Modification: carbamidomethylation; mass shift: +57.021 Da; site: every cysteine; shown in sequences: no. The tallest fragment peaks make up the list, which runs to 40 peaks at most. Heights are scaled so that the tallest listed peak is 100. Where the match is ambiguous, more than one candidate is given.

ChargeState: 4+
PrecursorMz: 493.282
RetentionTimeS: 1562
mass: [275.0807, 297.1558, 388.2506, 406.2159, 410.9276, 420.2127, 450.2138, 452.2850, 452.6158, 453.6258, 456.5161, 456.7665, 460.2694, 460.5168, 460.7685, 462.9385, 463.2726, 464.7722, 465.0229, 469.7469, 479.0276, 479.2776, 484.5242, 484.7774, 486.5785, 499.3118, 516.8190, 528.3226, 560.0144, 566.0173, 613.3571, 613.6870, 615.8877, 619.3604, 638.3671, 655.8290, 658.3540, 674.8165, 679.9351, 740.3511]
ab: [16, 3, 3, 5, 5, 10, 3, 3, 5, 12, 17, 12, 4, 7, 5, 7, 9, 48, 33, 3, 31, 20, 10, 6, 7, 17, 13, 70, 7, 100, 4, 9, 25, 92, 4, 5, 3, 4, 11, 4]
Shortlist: {"GGCLSHKVVKERIIRAF": "99%"}
Mods: only the fixed ones
Molecular formula: C87H148N28O22S
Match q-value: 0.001
Protein: Uncharacterized protein (CHLRE_16g661050v5, A8J8P4)
Residues: 77-93
Taxon: Chlamydomonas reinhardtii
Assigned peaks:
388.25 y6^2+
516.82 y8^2+
615.89 y10^2+
410.93 y10^3+
679.94 y11^2+
453.63 y11^3+
499.31 y12^3+
528.32 y13^3+
566.02 y14^3+
619.36 y15^3+
464.77 y15^4+
638.37 y16^3+
479.03 y16^4+
275.08 b3
740.35 b7
420.21 b8^2+
469.75 b9^2+
465.02 y15^4+ isotope
479.28 y16^4+ isotope

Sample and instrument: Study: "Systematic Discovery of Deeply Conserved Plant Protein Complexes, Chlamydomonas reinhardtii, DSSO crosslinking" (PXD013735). This one is from Chlamydomonas reinhardtii. Experimental condition: run type: fraction series; strain: UTEX 90; material: whole-cell native extract; treatment: DSSO crosslinking (0.5 mM, 1 hour); extract: size exclusion chromatography fraction of native extract; fraction: SEC fraction 6. Proteins were subjected to digestion with chymotrypsin. Precursors were fragmented using CID; instrument: Orbitrap Fusion Lumos.